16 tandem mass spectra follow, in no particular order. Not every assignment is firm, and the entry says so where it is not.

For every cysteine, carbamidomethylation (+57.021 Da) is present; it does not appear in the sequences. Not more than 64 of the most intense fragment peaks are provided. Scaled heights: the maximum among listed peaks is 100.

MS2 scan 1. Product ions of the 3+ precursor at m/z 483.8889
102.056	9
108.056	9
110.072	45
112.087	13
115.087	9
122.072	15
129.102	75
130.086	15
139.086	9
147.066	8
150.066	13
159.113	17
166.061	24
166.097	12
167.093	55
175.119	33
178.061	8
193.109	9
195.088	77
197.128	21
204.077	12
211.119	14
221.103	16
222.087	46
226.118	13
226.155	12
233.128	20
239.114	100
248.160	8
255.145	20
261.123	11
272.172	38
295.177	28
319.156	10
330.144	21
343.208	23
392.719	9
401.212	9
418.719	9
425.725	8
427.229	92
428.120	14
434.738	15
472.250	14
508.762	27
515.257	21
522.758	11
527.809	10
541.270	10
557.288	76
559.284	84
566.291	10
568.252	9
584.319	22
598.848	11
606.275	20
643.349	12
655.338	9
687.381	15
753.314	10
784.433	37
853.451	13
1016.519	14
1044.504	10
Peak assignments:
| m/z | ion |
|---|---|
| 175.119 | y1 +R |
| 272.172 | y2 +P |
| 343.208 | y3 +A |
| 472.250 | y4 +E |
| 559.284 | y5 +S |
| 687.381 | y6 +K |
| 784.433 | y7 +P |
| 392.719 | y7 2+ |
| 606.275 | y10 2+ +PYS(ph) |
| 239.114 | b2 +TH |
| 255.145 | y2-NH3 |
| 541.270 | y5-H2O |
| 853.451 | y8-H3PO4 |
| 427.229 | y8-H3PO4 2+ |
| 1016.519 | y9-H3PO4 |
| 508.762 | y9-H3PO4 2+ |
| 557.288 | y10-H3PO4 2+ |
| 221.103 | b2-H2O |
| 568.252 | b5-H3PO4 |
| 211.119 | a2 |
| 226.155 | internal PK |
| 233.128 | internal PY-CO |
| 261.123 | internal PY |
| 428.120 | internal PYS(ph) |
| 102.056 | imm E |
| 110.072 | imm H |
| 112.087 | imm R-NH3 |
Suggested sequence: THPYS(ph)PKSEAPR
Assignment confidence: very strong
Theoretical neutral mass: 1448.6449 Da | Precursor neutral mass: 1448.645 Da

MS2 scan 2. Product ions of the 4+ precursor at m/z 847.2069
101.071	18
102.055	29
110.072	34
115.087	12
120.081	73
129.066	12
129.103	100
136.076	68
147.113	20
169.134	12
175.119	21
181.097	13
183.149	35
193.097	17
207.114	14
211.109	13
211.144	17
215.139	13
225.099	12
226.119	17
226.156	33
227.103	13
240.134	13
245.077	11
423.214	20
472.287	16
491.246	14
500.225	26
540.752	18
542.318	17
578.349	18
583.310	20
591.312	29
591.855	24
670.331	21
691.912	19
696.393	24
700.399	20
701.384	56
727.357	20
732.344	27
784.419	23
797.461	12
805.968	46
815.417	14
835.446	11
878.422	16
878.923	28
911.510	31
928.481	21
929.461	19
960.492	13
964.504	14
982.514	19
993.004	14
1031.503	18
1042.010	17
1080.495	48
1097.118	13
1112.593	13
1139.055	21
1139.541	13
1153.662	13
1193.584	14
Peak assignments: none made
Suggested sequence: unidentified
Precursor neutral mass: 3384.798 Da

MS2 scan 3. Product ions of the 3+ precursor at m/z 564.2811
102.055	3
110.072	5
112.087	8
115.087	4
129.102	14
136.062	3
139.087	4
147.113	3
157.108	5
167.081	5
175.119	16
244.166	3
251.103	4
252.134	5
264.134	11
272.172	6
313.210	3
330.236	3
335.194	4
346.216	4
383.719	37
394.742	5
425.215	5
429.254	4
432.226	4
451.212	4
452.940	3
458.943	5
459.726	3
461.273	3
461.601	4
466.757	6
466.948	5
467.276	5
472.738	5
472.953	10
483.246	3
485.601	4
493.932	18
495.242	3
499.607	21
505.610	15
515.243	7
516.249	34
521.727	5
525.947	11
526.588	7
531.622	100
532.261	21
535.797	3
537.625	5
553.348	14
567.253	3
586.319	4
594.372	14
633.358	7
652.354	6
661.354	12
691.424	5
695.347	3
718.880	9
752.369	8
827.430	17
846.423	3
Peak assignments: none made
Suggested sequence: no reliable match
Precursor neutral mass: 1689.821 Da

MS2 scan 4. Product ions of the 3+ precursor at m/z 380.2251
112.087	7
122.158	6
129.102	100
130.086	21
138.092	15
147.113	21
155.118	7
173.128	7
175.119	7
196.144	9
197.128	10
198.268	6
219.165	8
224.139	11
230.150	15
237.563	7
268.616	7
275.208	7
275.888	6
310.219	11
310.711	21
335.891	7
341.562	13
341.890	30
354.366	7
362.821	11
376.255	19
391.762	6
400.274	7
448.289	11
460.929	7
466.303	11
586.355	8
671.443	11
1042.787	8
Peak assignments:
| m/z | ion |
|---|---|
| 147.113 | y1 +K |
| 275.208 | y2 +K |
| 376.255 | y3 +T |
| 129.102 | y1-H2O |
| 130.086 | y1-NH3 |
| 671.443 | y6-H3PO4 |
| 400.274 | y7-H3PO4 2+ |
| 224.139 | b2-H2O |
| 466.303 | b4-NH3 |
Suggested sequence: QLKLS(ph)ITKK
Assignment confidence: very strong
Theoretical neutral mass: 1137.6523 Da | Precursor neutral mass: 1137.653 Da

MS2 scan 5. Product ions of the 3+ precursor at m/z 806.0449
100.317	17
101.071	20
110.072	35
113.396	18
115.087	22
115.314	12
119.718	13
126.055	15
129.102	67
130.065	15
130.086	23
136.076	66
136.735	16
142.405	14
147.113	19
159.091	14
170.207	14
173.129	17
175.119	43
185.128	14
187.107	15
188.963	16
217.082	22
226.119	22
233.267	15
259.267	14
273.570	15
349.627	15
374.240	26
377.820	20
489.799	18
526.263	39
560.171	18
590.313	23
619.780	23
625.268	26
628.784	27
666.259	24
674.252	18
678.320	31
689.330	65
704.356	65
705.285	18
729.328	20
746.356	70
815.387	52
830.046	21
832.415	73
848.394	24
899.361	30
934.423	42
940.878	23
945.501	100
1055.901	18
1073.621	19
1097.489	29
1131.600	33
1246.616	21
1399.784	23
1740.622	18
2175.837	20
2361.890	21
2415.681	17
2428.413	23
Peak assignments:
| m/z | ion |
|---|---|
| 147.113 | y1 +K |
| 374.240 | y3 +NI |
| 590.313 | y5 +SE |
| 704.356 | y6 +N |
| 832.415 | y7 +Q |
| 945.501 | y8 +I |
| 1131.600 | y10 +SV |
| 1246.616 | y11 +D |
| 129.102 | y1-H2O |
| 130.086 | y1-NH3 |
| 689.330 | b6-H3PO4 |
| 746.356 | b7-H3PO4 |
| 101.071 | imm Q |
| 136.076 | imm Y |
Suggested sequence: YRTAS(ph)QGPQTDSVIQNSENIK
Assignment confidence: weak
Competing matches: YRT(ph)ASQGPQTDSVIQNSENIK, weak
Precursor neutral mass: 2415.113 Da

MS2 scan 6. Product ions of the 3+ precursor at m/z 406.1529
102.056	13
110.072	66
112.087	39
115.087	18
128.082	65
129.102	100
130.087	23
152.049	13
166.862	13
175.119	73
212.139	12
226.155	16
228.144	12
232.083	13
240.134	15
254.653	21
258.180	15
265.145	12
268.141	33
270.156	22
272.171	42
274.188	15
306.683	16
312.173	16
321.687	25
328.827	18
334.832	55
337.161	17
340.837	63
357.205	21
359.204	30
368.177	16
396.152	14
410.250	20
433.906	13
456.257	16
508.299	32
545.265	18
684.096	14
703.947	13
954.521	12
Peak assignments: none made
Suggested sequence: no reliable match
Precursor neutral mass: 1215.437 Da

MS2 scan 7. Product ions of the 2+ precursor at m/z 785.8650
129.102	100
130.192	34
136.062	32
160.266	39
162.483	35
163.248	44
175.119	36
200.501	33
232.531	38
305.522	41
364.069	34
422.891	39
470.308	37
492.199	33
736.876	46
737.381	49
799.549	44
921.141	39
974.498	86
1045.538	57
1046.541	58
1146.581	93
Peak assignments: none made
Suggested sequence: no confident match
Precursor neutral mass: 1569.715 Da

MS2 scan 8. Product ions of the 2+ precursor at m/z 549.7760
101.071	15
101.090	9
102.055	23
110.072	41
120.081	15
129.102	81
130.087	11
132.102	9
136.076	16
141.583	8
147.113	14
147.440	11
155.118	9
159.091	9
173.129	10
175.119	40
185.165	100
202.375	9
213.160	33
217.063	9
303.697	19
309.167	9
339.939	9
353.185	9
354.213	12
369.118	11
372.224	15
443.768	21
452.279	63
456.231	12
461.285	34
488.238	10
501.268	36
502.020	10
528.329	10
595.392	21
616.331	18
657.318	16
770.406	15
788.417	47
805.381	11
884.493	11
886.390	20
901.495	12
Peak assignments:
| m/z | ion |
|---|---|
| 132.102 | y1 +L |
| 886.390 | y8 |
| 213.160 | b2 +VL |
| 488.238 | y5-H3PO4 |
| 616.331 | y6-H3PO4 |
| 788.417 | y8-H3PO4 |
| 901.495 | y9-H3PO4 |
| 185.165 | a2 |
| 372.224 | internal TAKA |
Suggested sequence: VLTAKAS(ph)TDL
Assignment confidence: weak
Competing matches: VLTAKAST(ph)DL, weak
Precursor neutral mass: 1097.537 Da

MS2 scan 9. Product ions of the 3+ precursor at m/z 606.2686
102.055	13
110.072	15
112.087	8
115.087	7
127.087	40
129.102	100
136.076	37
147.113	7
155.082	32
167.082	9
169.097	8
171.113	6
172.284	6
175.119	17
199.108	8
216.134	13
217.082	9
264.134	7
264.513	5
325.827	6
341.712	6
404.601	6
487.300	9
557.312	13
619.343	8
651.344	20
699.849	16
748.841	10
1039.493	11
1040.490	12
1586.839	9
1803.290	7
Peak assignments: none made
Suggested sequence: unassigned
Precursor neutral mass: 1815.784 Da

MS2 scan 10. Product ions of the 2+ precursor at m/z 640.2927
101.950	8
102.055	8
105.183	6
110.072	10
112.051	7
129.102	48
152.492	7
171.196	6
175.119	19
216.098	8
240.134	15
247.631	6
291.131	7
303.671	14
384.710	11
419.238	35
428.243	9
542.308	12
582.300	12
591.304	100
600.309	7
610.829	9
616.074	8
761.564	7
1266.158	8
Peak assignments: none made
Suggested sequence: unassigned
Precursor neutral mass: 1278.571 Da

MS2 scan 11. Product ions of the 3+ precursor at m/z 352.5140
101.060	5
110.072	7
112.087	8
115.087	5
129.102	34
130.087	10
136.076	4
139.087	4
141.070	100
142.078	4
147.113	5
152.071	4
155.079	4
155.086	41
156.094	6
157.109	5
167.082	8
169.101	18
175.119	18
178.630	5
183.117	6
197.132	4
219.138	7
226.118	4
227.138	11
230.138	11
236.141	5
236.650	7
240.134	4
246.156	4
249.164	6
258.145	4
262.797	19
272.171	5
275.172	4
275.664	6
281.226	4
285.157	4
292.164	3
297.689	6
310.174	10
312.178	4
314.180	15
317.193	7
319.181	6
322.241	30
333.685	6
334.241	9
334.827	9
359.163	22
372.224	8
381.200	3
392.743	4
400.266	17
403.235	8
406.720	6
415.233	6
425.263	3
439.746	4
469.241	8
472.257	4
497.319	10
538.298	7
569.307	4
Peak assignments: none made
Suggested sequence: unidentified
Precursor neutral mass: 1054.520 Da

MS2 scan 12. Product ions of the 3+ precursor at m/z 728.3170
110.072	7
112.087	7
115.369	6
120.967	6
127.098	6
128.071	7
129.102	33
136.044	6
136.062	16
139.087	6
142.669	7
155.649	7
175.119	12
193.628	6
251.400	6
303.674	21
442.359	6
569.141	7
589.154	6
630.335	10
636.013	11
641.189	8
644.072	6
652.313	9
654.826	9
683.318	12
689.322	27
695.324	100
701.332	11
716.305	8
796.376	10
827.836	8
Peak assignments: none made
Suggested sequence: unassigned
Precursor neutral mass: 2181.929 Da

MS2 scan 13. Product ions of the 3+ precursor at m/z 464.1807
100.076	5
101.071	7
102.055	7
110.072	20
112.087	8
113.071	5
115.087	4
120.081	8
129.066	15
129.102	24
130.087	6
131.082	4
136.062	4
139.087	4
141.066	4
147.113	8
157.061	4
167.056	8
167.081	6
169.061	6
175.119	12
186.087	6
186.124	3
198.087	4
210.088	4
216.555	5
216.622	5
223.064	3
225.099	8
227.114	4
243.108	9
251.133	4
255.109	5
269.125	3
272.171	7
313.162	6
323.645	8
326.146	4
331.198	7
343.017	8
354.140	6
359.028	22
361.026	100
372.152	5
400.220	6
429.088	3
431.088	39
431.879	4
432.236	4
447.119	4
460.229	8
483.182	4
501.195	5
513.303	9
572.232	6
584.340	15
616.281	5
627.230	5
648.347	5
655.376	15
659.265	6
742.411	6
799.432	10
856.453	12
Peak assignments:
| m/z | ion |
|---|---|
| 243.108 | y2 +HS |
| 372.152 | y3 +E |
| 501.195 | y4 +E |
| 572.232 | y5 +A |
| 659.265 | y6 +S |
| 225.099 | y2-H2O |
| 354.140 | y3-H2O |
| 483.182 | y4-H2O |
| 227.114 | b2-NH3 |
| 313.162 | b3-H3PO4 |
| 460.229 | b4-H3PO4 |
| 627.230 | b5-H2O |
| 102.055 | imm E |
| 110.072 | imm H |
| 112.087 | imm R-NH3 |
| 120.081 | imm F |
Suggested sequence: SRS(ph)FSSSAEEHS
Assignment confidence: weak
Competing matches: S(ph)RSFSSSAEEHS, weak; SRSFS(ph)SSAEEHS, very weak
Precursor neutral mass: 1389.520 Da

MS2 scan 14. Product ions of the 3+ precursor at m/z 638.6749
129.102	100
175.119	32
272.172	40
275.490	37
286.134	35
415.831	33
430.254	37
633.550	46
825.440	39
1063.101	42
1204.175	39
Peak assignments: none made
Suggested sequence: not identified
Precursor neutral mass: 1913.003 Da

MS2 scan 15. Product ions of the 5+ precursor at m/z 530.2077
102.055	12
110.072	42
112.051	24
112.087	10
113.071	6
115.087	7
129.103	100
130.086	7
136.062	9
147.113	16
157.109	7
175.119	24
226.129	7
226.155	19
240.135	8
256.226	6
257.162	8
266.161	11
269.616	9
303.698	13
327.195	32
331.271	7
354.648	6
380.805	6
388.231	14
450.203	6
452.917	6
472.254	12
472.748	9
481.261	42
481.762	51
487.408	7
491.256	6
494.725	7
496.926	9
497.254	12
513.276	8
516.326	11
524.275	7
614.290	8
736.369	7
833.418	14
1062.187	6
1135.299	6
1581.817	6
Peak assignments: none made
Suggested sequence: no confident match
Precursor neutral mass: 2646.002 Da

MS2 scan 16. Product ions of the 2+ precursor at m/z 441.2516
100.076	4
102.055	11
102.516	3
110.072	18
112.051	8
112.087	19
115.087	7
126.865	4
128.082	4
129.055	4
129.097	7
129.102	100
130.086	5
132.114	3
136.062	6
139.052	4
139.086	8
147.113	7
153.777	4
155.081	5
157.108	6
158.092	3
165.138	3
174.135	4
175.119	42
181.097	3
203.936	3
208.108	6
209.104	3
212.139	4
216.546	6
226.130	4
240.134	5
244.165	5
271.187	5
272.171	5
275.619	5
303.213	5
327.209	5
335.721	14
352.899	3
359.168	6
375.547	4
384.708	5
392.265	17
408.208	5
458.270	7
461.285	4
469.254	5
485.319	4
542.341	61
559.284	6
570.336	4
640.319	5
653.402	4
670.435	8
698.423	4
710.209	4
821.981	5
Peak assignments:
| m/z | ion |
|---|---|
| 175.119 | y1 +R |
| 303.213 | y2 +K |
| 640.319 | y5 +GS(ph)I |
| 384.708 | y6 2+ +K |
| 157.108 | y1-H2O |
| 158.092 | y1-NH3 |
| 485.319 | y4-H3PO4 |
| 542.341 | y5-H3PO4 |
| 670.435 | y6-H3PO4 |
| 335.721 | y6-H3PO4 2+ |
| 392.265 | prec-H3PO4 2+ |
| 112.087 | imm R-NH3 |
Suggested sequence: LKGS(ph)IKR
Assignment confidence: moderate
Competing matches: LKGS(ph)LKR, very weak
Precursor neutral mass: 880.489 Da

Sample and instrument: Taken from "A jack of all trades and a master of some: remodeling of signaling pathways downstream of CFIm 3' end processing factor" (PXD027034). Sample from Homo sapiens. The study examines the signalling pathways downstream of the mammalian 3' end processing factor CFIm. Human cell lines with siRNA knockdown or stable overexpression of CFIm25 (NUDT21) or CFIm68 (CPSF6) were profiled by multi-omics, including TMT-labelled proteome and phosphoproteome analysis. These runs are phosphopeptide-enriched TMT pools that each combine several conditions. Urea lysis, reduction and alkylation, Lys-C/trypsin digestion, C18 desalting, TMT 6-plex labelling, IMAC phosphopeptide enrichment; nano-LC C18 90 min gradient, Q Exactive HF, top-10 data-dependent acquisition. Mass spectrometer: Q Exactive HF.